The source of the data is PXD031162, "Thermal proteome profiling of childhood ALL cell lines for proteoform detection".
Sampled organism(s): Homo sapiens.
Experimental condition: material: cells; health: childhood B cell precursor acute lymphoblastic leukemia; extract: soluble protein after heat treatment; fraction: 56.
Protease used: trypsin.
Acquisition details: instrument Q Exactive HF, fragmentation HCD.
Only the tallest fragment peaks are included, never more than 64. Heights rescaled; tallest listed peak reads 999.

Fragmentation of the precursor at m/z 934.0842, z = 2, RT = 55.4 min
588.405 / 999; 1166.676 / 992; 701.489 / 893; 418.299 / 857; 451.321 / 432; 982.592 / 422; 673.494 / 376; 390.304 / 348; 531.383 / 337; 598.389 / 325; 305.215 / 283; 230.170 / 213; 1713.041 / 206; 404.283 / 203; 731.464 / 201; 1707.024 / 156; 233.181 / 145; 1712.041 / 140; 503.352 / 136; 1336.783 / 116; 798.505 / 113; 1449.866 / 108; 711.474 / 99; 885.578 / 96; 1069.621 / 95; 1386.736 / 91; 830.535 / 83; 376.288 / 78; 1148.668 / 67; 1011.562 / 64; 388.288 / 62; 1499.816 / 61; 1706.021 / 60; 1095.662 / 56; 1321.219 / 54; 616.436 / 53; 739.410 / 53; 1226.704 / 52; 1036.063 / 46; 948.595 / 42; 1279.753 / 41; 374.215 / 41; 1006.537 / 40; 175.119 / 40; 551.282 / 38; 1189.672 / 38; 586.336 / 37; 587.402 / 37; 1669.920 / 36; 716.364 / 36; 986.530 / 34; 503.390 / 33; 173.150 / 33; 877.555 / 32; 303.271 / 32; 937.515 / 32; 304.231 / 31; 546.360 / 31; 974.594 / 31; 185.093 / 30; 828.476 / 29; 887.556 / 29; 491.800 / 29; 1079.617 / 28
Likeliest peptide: [TMTpro]-IIGIPSPSSLFK[TMTpro]
Match confidence: 99%
Could also be: n/a
Molecular formula: C76[13C]14H149N15[15N]4O22
Error: +3.4 ppm
Explained intensity: 71%
Bonds covered: 10 of 11
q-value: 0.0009
Protein match: Protein furry homolog-like (FRYL, O94915)
Protein positions: 908-919
Organism: Homo sapiens
Measured neutral mass: 1866.154 Da
Annotation: [(588.405, "b3"), (1166.676, "y8"), (701.489, "b4"), (418.299, "b1"), (451.321, "y1"), (982.592, "y6"), (673.494, "a4"), (390.304, "a1"), (531.383, "b2"), (598.389, "y2"), (305.215, "cleaved tag"), (1336.783, "y10"), (798.505, "y4"), (1449.866, "y11"), (711.474, "y3"), (885.578, "b6"), (1069.621, "y7"), (1148.668, "y8-H2O"), (1279.753, "y9"), (503.390, "a2"), (185.093, "int PS"), (491.800, "y6(2+)")]